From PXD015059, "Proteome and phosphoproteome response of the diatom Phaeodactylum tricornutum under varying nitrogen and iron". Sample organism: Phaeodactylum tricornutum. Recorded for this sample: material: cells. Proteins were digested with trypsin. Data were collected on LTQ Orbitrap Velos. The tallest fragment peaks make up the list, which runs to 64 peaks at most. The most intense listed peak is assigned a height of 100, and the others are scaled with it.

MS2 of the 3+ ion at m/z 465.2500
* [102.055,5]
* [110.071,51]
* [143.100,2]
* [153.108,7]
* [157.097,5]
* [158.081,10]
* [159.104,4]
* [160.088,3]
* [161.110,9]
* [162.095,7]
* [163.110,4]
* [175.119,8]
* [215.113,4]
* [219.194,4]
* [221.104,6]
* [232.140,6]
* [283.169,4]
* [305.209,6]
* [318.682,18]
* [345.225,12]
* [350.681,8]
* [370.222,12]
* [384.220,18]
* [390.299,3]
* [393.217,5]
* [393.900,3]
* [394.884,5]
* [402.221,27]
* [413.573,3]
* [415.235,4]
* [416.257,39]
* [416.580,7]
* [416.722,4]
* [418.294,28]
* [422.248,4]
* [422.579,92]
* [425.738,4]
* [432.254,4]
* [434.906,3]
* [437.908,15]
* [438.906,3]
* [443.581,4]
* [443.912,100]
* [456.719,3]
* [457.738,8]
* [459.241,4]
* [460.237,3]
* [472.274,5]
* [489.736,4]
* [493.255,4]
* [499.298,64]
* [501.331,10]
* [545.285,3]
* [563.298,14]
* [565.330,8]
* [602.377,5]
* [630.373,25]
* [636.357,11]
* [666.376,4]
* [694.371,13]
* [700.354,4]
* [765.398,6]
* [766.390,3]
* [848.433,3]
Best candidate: (itraq8)-LM(ox)EHM(ox)AIGR
Certainty: 90%
Mods: an iTRAQ 8-plex tag on the N-terminus, oxidation on M2 and oxidation on M5
Elemental formula: C51[13C]7H100N17[15N]O17S2
Calculated mass: 1392.7160 Da
Precursor mass error: +8.7 ppm
Intensity explained: 59%
Backbone bonds with an ion: 8 of 8
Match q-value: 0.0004
From protein: Cytochrome b5 heme-binding domain-containing protein (PTTT1_LOCUS47413, A0A8J9TLS5)
Organism: Phaeodactylum tricornutum
Measured neutral mass: 1392.728 Da
Fragment matches: imm. E at 102.055, imm. H at 110.071, y1 at 175.119, y2-NH3 at 215.113, y2 at 232.140, tag ion at 305.209, y6-CH4SO^2+ at 318.682, y3 at 345.225, y6^2+ at 350.681, a1 at 390.299, y4 at 416.257, b1 at 418.294, prec-CH4SO^3+ at 443.912, prec-H2O^3+ at 459.241, b5^2+ at 489.736, y5-CH4SO at 499.298, b2-CH4SO at 501.331, y5 at 563.298, b2 at 565.330, b3-CH4SO at 630.373, y6-CH4SO at 636.357, a3 at 666.376, b3 at 694.371, y6 at 700.354, y7-CH4SO at 765.398